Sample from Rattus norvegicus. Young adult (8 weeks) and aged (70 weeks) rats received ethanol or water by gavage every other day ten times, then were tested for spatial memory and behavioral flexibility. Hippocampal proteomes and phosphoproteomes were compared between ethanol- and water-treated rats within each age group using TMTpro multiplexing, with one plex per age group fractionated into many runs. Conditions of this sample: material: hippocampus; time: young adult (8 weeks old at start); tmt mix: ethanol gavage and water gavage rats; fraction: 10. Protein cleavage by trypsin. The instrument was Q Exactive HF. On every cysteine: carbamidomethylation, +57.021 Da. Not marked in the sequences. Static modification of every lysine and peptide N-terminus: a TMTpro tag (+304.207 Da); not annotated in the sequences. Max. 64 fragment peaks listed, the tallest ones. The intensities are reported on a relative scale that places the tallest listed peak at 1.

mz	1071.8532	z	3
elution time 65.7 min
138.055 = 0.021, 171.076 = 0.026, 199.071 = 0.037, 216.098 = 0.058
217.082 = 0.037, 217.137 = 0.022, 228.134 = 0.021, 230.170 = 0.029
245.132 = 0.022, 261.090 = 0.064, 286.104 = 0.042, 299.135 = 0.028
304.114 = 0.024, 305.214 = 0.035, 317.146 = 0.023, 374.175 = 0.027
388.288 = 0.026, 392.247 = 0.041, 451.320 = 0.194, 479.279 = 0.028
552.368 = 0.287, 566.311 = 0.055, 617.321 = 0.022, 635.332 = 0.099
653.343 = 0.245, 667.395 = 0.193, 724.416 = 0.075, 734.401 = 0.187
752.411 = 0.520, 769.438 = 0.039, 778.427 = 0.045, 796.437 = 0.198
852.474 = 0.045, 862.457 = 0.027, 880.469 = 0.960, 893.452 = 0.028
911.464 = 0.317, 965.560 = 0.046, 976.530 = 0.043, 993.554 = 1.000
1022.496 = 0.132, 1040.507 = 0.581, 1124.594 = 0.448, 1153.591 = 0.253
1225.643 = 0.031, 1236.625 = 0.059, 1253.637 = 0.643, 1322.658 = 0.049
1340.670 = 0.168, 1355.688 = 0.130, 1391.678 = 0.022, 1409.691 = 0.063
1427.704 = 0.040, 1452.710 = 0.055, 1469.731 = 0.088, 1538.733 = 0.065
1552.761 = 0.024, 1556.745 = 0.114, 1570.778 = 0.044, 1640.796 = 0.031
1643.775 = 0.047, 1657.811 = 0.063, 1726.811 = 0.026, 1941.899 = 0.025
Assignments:
199.071,ES-H2O internal
216.098,TN internal
217.082,ES internal
217.137,LM-CO internal
228.134,VQ internal
245.132,LM internal
261.090,ME internal
286.104,ESS-H2O internal
299.135,TNT-H2O internal
304.114,ESS internal
305.214,tag ion
317.146,TNT internal
374.175,LME internal
392.247,b1+
451.320,y1+
479.279,b2+
552.368,y2+
566.311,b3+
635.332,b4-H2O+
653.343,b4+
667.395,y3+
724.416,a5+
734.401,b5-H2O+
752.411,b5+
778.427,y4-H2O+
796.437,y4+
852.474,a6+
862.457,b6-H2O+
880.469,b6+
893.452,y5-H2O+
911.464,y5+
965.560,a7+
976.530,b7-NH3+
993.554,b7+
1022.496,y6-H2O+
1040.507,y6+
1124.594,b8+
1153.591,y7+
1225.643,a9+
1253.637,b9+
1322.658,b10-H2O+
1340.670,b10+
1355.688,y9+
1409.691,b11-H2O+
1427.704,b11+
1452.710,y10-NH3+
1469.731,y10+
1538.733,b12-H2O+
1552.761,y11-H2O+
1556.745,b12+
1570.778,y11+
1640.796,y12-NH3+
1643.775,b13+
1657.811,y12+
1726.811,b14-H2O+
1941.899,b16-H2O+
Shortlist:
1) SSSSVQLMESSESTNTTIEDEDTK (99%)
PTMs: only the fixed ones | Calculated mass: 3212.5375 Da | Precursor mass error: +0.1 ppm | Share of listed intensity explained: 97% | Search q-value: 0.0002 | Protein's organism: Rattus norvegicus | Precursor neutral mass: 3212.538 Da | Order not shown by the fragments: none